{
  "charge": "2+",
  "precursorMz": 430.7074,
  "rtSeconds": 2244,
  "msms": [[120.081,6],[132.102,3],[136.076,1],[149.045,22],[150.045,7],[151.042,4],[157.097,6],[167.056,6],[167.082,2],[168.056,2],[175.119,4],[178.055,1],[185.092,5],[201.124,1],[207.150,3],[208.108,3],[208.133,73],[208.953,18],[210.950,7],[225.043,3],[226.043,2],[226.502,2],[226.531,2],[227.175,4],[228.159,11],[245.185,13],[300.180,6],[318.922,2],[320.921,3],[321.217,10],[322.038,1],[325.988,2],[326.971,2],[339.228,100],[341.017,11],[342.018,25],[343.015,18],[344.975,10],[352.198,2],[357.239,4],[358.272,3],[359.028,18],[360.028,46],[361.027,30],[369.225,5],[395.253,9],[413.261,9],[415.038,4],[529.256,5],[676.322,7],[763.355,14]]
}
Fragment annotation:
immonium F: 120.081
a2: 157.097
b2-H2O: 167.082
y1: 175.119
b2: 185.092
y3-NH3: 352.198
y3: 369.225
y4: 529.256
y5: 676.322
y6: 763.355
Proposed sequence: PSFC(+57.02)PPR
Posterior probability: 85%
Chemical formula: C38H57N11O10S
Calculated monoisotopic mass: 859.4011 Da
Precursor mass error: -0.9 ppm
Explained intensity: 10%
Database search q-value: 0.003
Protein: Keratinocyte proline-rich protein (KPRP, Q5T749)
Organism: Homo sapiens
Precursor neutral mass: 859.400 Da
Cleavage: one end was not made by the enzyme
Stretches of unproven order: none

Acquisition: Sample organism: Homo sapiens. The study identifies the protein composition of amyloid fibrils extracted from surgically excised human pancreas, with the aim of confirming that they consist of human islet amyloid polypeptide (hIAPP). The fibrils were dissolved in HFIP and separated by SDS-PAGE, and the dominant band was analysed by LC-MS/MS. There is a single run and no comparison groups. Experimental condition: material: pancreas, extracted amyloid fibrils; extract: HFIP-treated fibrils, SDS-PAGE gel band at hIAPP size, in-gel tryptic digest. Digested with trypsin. Which instrument and fragmentation? Q Exactive and HCD.